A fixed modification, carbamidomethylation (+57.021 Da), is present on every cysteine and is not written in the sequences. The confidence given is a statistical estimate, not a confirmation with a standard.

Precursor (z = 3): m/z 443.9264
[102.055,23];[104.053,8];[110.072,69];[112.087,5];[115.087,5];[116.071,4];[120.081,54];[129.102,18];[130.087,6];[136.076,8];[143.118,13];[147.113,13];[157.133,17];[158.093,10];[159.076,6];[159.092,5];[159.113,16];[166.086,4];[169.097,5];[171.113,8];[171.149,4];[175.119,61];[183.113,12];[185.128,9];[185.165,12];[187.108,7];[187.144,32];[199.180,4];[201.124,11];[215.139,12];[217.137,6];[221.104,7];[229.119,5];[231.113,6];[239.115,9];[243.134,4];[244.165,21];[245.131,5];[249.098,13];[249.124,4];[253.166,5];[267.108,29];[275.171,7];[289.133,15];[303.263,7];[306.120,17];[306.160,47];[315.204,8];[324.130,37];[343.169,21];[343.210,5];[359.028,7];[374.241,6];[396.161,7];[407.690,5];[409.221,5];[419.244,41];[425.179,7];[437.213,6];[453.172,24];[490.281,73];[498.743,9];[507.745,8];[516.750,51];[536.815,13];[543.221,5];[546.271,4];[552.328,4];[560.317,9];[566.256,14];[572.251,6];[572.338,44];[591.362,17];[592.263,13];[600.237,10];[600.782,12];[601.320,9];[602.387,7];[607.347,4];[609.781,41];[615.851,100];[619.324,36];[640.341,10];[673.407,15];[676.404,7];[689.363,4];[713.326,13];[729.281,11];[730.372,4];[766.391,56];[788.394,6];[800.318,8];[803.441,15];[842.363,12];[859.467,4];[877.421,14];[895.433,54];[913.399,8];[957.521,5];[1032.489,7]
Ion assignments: 615.851 y11^2+, 175.119 y1, 120.081 F immonium, 572.338 y10^2+, 591.362 y5, 159.113 a2, 803.441 y7, 536.815 y9^2+, 158.093 y1-NH3, 187.108 b2, 112.087 R-NH3 immonium, 169.097 b2-H2O, 689.363 y6-NH3
Peptide matches:
- VSALRPDLGFVR (0.99)
Theoretical neutral mass: 1328.7565 Da; Explained intensity: 22%; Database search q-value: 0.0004; Protein: Plasmolipin (PLLP, Q9Y342); Species: Homo sapiens; Measured neutral mass: 1328.757 Da; Order not shown by the fragments: L4-R5, P6-D7, L8-V11

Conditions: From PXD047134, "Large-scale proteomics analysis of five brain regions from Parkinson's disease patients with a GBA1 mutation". The biological material was derived from Homo sapiens. Conditions of this sample: material: brain tissue; clinical group: idiopathic Parkinson's disease. Digestion of the proteins employed trypsin. Data were collected with HCD fragmentation on Q Exactive HF.